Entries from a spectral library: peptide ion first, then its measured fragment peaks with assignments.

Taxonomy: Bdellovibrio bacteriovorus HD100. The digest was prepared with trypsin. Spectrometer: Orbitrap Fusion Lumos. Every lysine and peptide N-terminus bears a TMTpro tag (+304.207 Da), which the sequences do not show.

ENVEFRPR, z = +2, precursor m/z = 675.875
667.363   100 [parent-NH3++], 597.825   95
654.865   54, 1190.609   48
645.860   43, 1195.626   41
1193.619   41, 1189.609   29
776.411   28 [b4], 1178.601   27
1172.585   22, 575.341   21 [y4]
272.172   19 [y2], 226.817   19
1176.595   19, 1034.507   18
1039.526   18, 666.871   17 [parent-H2O++]
1148.585   15, 540.294   14 [b6++]
1037.519   14, 1033.509   13
434.257   11 [b1], 917.494   11 [y7]
419.240   10, 1079.579   10 [b6]
647.369   9 [b3], 548.300   9 [b2]
900.467   9 [y7-NH3], 558.313   7 [y4-NH3]
226.833   7, 230.170   6
923.478   6 [b5], 1062.552   4 [b6-NH3]
255.145   4 [y2-NH3], 753.873   4
1206.604   4, 515.308   4
1219.613   4, 704.382   4 [y5]
533.319   4, 305.215   3 [whole tag]
428.272   3 [y3], 459.251   3 [y7++]
233.179   3, 588.822   3 [b7++]
748.417   3 [a4], 406.263   3 [a1]
548.375   3, 919.444   3
1223.624   3, 287.151   3
1046.539   3, 482.828   3
1038.537   3, 803.446   2 [y6]
761.396   2, 1046.662   2
857.462   2, 1221.617   2
965.477   2, 936.457   2
933.438   2, 1202.577   2
Probability: 0.99

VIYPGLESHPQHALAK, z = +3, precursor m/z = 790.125
226.826   100, 680.431   54 [b3]
517.366   45 [b2], 404.282   44 [b1]
1068.648   38 [y7], 706.476   36 [y4]
691.410   34, 1105.115   32
451.320   32 [y1], 635.443   31 [y3]
522.357   27 [y2], 1106.625   26
762.481   24, 845.476   23 [y13++ isotope]
844.977   18 [y13++], 1163.666   18 [b8]
843.538   17 [y5], 1424.902   17
1104.616   17, 1422.901   17
1076.628   16 [b7], 534.827   16 [y7++]
747.419   15, 363.177   14 [int. HPQ]
230.170   13, 226.810   13
305.215   12 [whole tag], 422.273   12 [y5++]
772.471   12, 818.450   11
1301.720   11 [b9 isotope], 1418.884   10
960.034   10, 1300.722   10 [b9]
621.299   10 [int. PGLESH], 650.862   9 [b9++]
365.158   9, 817.951   9
894.481   9, 376.288   9 [a1]
652.431   9 [a3], 2055.148   9
1145.648   9 [b8-H2O], 867.470   8 [b13++]
1104.109   8, 434.213   8 [int. PQHA]
834.506   8 [b5], 927.006   8
646.875   7 [y9++], 649.414   7
1272.725   7 [a9], 200.603   6
418.299   6, 247.679   6
226.118   6 [int. PQ], 311.111   6
Probability: 0.99

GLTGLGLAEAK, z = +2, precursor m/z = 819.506
1477.868   100, 226.815   100
887.570   97, 1480.877   95
616.434   90, 1482.894   83
886.564   70, 1476.874   68
522.356   65 [y2], 517.365   65
404.282   62, 451.319   58 [y1]
803.493   55 [b6], 716.506   54
305.214   52 [whole tag], 892.537   51 [y6]
226.831   50, 722.435   50 [y4]
916.575   46 [b7], 418.297   45
1116.655   44 [b9], 772.523   38
715.499   38, 216.098   37
987.622   36 [b8], 633.388   35 [b4]
746.476   34 [b5], 705.446   34
606.380   34, 651.403   31 [y3]
475.321   31 [b2], 1163.702   30 [y9]
230.170   30, 576.370   29 [b3]
810.506   25 [parent-H2O++], 362.236   24 [b1]
376.288   23, 1056.669   20
1187.700   20 [b10], 718.482   18 [a5]
1062.647   18 [y8], 791.488   18
835.523   18 [y5], 283.140   18
287.135   17, 436.255   16
438.255   16 [y6-NH3++], 551.341   16
520.323   15, 447.324   15 [a2]
1408.846   14, 859.578   14
1333.815   14, 233.183   13
569.268   13, 588.440   13
519.821   13, 366.177   12
1459.861   12, 1478.896   12
390.302   11, 1276.794   11 [y10]
608.364   11, 1405.858   11
Probability: 0.99

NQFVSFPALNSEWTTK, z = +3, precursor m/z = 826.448
552.367   100 [y2], 653.413   100 [y3]
226.822   83, 793.451   65 [b4]
451.319   65 [y1], 1027.550   62 [b6]
694.383   61 [b3], 880.483   59 [b5]
547.316   55 [b2], 839.493   50 [y4]
120.081   46 [immonium F], 862.473   46 [b5-H2O]
1009.541   44 [b6-H2O], 396.223   27 [int. PALN]
431.741   26, 999.556   21 [a6]
347.695   21, 169.097   20 [int. PA]
1195.638   20 [b8], 159.091   18 [immonium W]
282.181   14 [int. PAL], 1055.570   13 [y6]
968.535   13 [y5], 505.274   13
316.165   12 [int. FPA], 1169.608   12 [y7]
419.257   11 [b1], 440.745   11
230.170   9, 765.457   9 [a4]
483.256   9 [int. PALNS], 666.388   9 [a3]
562.805   8, 305.214   8 [whole tag]
411.738   7 [y4-NH3++], 617.396   7
717.387   6 [y10-NH3++], 331.124   6 [int. NSE]
1152.598   6, 552.421   6
821.482   6 [y4-H2O], 534.356   6 [y2-H2O]
1309.720   5 [b9 isotope], 526.823   5
1308.722   5 [b9], 388.288   5
1450.781   5 [y10], 233.180   5
981.545   5, 436.285   5
243.378   5, 202.081   5 [int. NS]
770.385   4, 367.161   4
403.193   4 [int. SFPA], 288.134   4 [int. WT]
1087.933   4, 612.296   4 [int. PALNSE]
297.154   4, 277.339   3
740.826   3, 211.110   3
Probability: 0.99

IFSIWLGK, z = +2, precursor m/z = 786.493
226.817   100, 865.508   28
451.320   23 [y1], 753.430   21
508.340   19 [y2], 418.296   18 [b1]
765.477   15 [b4], 226.832   15
197.128   15, 1062.637   14
752.428   14, 951.552   13 [b5]
305.213   13 [whole tag], 390.302   12 [a1]
482.287   11, 701.486   10
650.411   10, 1064.641   10 [b6]
565.365   9 [b2], 340.697   9
226.840   9, 745.422   9
477.096   8, 602.419   8
1414.455   8, 726.301   8
542.373   8, 839.520   8
311.348   8, 807.501   8 [y4]
243.413   8, 325.112   7
593.242   7
Probability: 0.99